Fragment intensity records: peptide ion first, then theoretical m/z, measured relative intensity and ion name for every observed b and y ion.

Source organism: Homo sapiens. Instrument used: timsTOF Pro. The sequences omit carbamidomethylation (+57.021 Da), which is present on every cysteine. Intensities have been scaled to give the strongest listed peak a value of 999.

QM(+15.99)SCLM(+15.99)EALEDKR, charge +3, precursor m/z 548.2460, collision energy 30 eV
303.214 = 516 y2
330.687 = 328 y5^2
363.133 = 372 b3
366.206 = 364 y6^2
418.241 = 352 y3
430.727 = 539 y7^2
504.245 = 348 y8^2
523.164 = 208 b4
547.283 = 999 y4
560.787 = 240 y9^2
636.248 = 188 b5
640.802 = 328 y10^2
660.367 = 631 y5
684.318 = 236 y11^2
731.405 = 667 y6
757.836 = 80 y12^2
860.447 = 336 y7
912.326 = 88 b7
1007.483 = 40 y8

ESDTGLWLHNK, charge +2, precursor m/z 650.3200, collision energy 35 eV
217.082 = 389 b2
261.156 = 645 y2
332.109 = 394 b3
398.215 = 968 y3
433.157 = 256 b4
490.178 = 328 b5
511.299 = 999 y4
603.262 = 67 b6
697.378 = 876 y5
789.341 = 359 b7
810.462 = 307 y6
867.484 = 415 y7
902.425 = 143 b8
968.531 = 179 y8
1039.484 = 51 b9
1083.558 = 246 y9
1170.590 = 179 y10

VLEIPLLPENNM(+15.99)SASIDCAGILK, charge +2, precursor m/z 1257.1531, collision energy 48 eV
213.160 = 427 b2
342.202 = 599 b3
455.286 = 421 b4
501.340 = 245 y5
552.339 = 427 b5
661.370 = 291 y6
665.423 = 343 b6
776.397 = 297 y7
778.507 = 999 b7
875.560 = 270 b8
889.481 = 354 y8
976.513 = 57 y9
1047.550 = 203 y10
1118.646 = 120 b10
1395.661 = 193 y13

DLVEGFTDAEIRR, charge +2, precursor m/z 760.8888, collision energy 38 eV
229.118 = 704 b2
457.229 = 866 b4
644.384 = 523 y5
661.319 = 200 b6
759.411 = 514 y6
762.367 = 999 b7
860.458 = 704 y7
877.394 = 228 b8
948.431 = 105 b9
1064.548 = 114 y9
1193.591 = 228 y10

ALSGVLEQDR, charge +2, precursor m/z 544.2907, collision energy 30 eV
272.160 = 177 b3
290.146 = 230 y2
329.182 = 197 b4
418.204 = 167 y3
428.250 = 267 b5
547.247 = 668 y4
660.331 = 842 y5
670.377 = 157 b7
759.400 = 307 y6
798.436 = 160 b8
816.421 = 551 y7
903.453 = 999 y8
913.463 = 37 b9
1016.537 = 110 y9

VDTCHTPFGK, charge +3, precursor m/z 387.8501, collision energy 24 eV
275.155 = 734 y5^2
351.203 = 489 y3
423.700 = 816 y7^2
448.255 = 999 y4
474.224 = 948 y8^2
531.737 = 724 y9^2
549.303 = 571 y5
686.362 = 530 y6
846.393 = 500 y7
947.440 = 245 y8

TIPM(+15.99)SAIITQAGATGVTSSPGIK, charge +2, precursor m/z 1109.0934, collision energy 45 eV
260.197 = 922 y2
312.192 = 606 b3
414.271 = 743 y4
459.227 = 495 b4
501.303 = 563 y5
546.259 = 196 b5
588.335 = 376 y6
617.296 = 709 b6
689.383 = 999 y7
730.380 = 649 b7
788.451 = 512 y8
843.464 = 640 b8
845.473 = 512 y9
944.512 = 205 b9
946.520 = 188 y10
1017.557 = 623 y11
1072.571 = 580 b10
1074.579 = 538 y12
1143.608 = 401 b11
1145.616 = 205 y13
1200.629 = 256 b12
1271.666 = 205 b13
1273.675 = 85 y14
1372.714 = 94 b14
1374.722 = 239 y15
1487.806 = 111 y16
1600.891 = 85 y17
1671.928 = 85 y18

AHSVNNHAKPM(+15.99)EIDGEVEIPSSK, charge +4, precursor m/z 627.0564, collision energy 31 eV
321.177 = 389 y3
395.204 = 736 b4
418.230 = 819 y4
531.314 = 680 y5
587.304 = 999 y11^2
660.356 = 916 y6
723.351 = 805 b13^2
759.425 = 139 y7
760.349 = 416 b7
780.865 = 888 b14^2
831.386 = 416 b8
873.897 = 763 b16^2
888.467 = 583 y8
923.431 = 500 b17^2
945.489 = 139 y9
987.952 = 375 b18^2
1060.516 = 652 y10

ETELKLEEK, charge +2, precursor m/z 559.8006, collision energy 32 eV
276.155 = 596 y2
360.140 = 653 b3
405.198 = 739 y3
473.224 = 336 b4
518.282 = 999 y4
601.319 = 596 b5
646.377 = 999 y5
759.461 = 596 y6
843.446 = 423 b7
888.504 = 355 y7
989.551 = 355 y8

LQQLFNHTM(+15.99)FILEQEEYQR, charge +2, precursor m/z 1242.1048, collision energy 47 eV
242.150 = 999 b2
370.208 = 493 b3
483.293 = 156 b4
595.283 = 530 y4
630.361 = 541 b5
744.404 = 373 b6
852.385 = 698 y6
981.427 = 409 y7
1207.595 = 698 y9
1276.614 = 590 b10
1502.782 = 265 b12

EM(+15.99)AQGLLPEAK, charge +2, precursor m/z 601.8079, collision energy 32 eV
444.245 = 999 y4
557.329 = 698 y5
646.286 = 980 b6
727.435 = 283 y7
759.371 = 792 b7
855.493 = 434 y8
926.531 = 829 y9

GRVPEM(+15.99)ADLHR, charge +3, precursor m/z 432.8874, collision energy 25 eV
312.178 = 292 y2
313.198 = 281 b3
343.668 = 196 b6^2
425.262 = 755 y3
539.294 = 999 b5
540.289 = 683 y4
611.326 = 309 y5
620.317 = 247 y10^2
686.329 = 158 b6
757.366 = 144 b7
758.361 = 336 y6
872.393 = 45 b8

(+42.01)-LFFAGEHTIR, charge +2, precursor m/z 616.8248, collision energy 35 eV
303.170 = 686 b2
389.251 = 324 y3
450.239 = 313 b3
521.276 = 121 b4
526.310 = 500 y4
578.297 = 428 b5
655.352 = 511 y5
707.340 = 395 b6
712.374 = 483 y6
783.411 = 785 y7
844.399 = 357 b7
930.479 = 999 y8
1077.548 = 423 y9

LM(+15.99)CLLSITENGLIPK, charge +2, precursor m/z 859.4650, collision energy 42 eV
244.166 = 830 y2
261.127 = 653 b2
357.250 = 377 y3
421.157 = 676 b3
470.334 = 346 y4
527.355 = 569 y5
534.241 = 999 b4
641.398 = 361 y6
647.326 = 622 b5
734.358 = 400 b6
770.441 = 377 y7
847.442 = 223 b7
871.488 = 369 y8
948.489 = 569 b8
984.572 = 277 y9
1071.604 = 407 y10
1077.532 = 423 b9
1184.688 = 300 y11
1248.596 = 269 b11
1297.773 = 177 y12
1457.803 = 77 y13